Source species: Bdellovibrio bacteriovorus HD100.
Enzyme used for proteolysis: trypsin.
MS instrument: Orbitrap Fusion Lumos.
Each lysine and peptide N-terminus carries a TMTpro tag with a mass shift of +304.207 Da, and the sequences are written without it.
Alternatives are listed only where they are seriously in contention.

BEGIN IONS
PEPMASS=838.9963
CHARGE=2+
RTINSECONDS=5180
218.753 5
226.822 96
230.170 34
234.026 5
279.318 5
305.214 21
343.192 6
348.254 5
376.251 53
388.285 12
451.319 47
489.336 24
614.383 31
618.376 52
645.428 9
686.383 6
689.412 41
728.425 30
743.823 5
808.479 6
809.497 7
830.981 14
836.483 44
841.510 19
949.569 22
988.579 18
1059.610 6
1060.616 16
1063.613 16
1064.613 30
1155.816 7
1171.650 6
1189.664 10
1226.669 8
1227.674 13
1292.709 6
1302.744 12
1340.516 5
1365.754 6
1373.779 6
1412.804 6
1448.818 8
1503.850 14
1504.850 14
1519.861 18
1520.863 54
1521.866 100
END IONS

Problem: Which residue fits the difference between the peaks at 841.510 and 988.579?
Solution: The distance between the peaks is 147.069, which fits the residue mass of phenylalanine (F), 147.068.

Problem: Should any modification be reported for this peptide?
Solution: No modifications to list.

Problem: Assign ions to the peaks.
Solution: [(305.214, "whole tag"), (348.254, "a1+"), (376.251, "b1+"), (451.319, "y1+"), (489.336, "b2+"), (614.383, "y2+"), (618.376, "b3+"), (689.412, "b4+"), (728.425, "y3+"), (836.483, "b5+"), (841.510, "y4+"), (949.569, "b6+"), (988.579, "y5+"), (1059.610, "y6+"), (1063.613, "b7+"), (1226.669, "b8+")]

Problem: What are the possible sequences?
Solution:
#1 ALEAFLNYK | 0.99

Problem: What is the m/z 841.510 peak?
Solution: The ion y4+ accounts for m/z 841.510: the last 4 residues (LNYK), charge 1+.

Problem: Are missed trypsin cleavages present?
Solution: No.

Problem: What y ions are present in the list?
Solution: y1, y2, y3, y4, y5 and y6.

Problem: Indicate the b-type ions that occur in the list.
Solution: b1, b2, b3, b4, b5, b6, b7 and b8.